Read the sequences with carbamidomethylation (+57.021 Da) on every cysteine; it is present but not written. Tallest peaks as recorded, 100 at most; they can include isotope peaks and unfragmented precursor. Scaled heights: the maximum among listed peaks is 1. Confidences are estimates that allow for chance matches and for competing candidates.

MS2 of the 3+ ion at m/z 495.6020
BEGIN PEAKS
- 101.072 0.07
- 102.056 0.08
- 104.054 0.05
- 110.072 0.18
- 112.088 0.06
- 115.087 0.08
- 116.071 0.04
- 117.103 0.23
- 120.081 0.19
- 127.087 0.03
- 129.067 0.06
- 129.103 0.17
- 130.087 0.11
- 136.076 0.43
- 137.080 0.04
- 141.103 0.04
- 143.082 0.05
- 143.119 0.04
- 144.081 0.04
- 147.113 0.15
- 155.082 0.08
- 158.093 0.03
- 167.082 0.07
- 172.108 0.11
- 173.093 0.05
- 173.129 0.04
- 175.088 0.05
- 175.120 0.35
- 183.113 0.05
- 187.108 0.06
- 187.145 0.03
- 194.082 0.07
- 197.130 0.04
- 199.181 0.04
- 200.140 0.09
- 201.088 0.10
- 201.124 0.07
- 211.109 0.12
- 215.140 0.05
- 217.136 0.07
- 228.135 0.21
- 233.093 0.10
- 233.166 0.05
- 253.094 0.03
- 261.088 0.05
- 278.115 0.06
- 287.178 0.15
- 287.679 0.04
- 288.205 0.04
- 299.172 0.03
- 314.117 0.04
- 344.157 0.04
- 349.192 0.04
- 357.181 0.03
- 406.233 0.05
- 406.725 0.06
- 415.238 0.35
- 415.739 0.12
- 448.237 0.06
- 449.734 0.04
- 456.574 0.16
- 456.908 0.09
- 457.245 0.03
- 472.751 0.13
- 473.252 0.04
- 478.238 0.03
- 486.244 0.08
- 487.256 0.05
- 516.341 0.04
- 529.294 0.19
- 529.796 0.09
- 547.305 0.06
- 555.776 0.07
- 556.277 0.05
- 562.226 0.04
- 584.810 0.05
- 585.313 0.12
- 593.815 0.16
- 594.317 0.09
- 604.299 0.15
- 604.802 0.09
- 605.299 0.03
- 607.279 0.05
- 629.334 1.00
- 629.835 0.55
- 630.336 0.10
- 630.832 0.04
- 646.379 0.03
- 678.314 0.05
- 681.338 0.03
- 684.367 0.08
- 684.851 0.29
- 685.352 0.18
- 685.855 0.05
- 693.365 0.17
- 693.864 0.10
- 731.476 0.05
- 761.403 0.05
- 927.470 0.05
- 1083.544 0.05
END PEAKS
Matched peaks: y1 175.120; y7++ 415.238; y8++ 472.751; y9++ 529.294; y10++ 593.815; y11++ 629.334; y12++ 693.365; b2 228.135; b3 299.172; y1-NH3 158.093; y4-NH3 486.244; y5-NH3 585.313; y7-H2O++ 406.233; y7-NH3++ 406.725; y8-NH3 927.470; y10-H2O++ 584.810; y12-NH3++ 684.851; b2-NH3 211.109; a2 200.140; internal AE-CO 173.093; internal AE 201.088; internal LDQ 357.181; immonium Q 101.072; immonium E 102.056; immonium R-NH3 112.088; y7++ isotope 415.739; y8++ isotope 473.252; y9++ isotope 529.796; y10++ isotope 594.317; y11++ isotope 629.835; y11++ 2nd isotope 630.336; y11++ 3rd isotope 630.832; y12-NH3++ isotope 685.352; y12-NH3++ 2nd isotope 685.855; y12++ isotope 693.864
Top candidate: VQAELDQVVGRDR
Match probability: 99%
Lower-ranked matches: none in contention
Cleavages seen: 7 of 12 | Species: Homo sapiens

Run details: The biological material was derived from Homo sapiens. Recorded for this sample: material: cell line; strain: A2780. The digestion used trypsin. Fragmentation = HCD.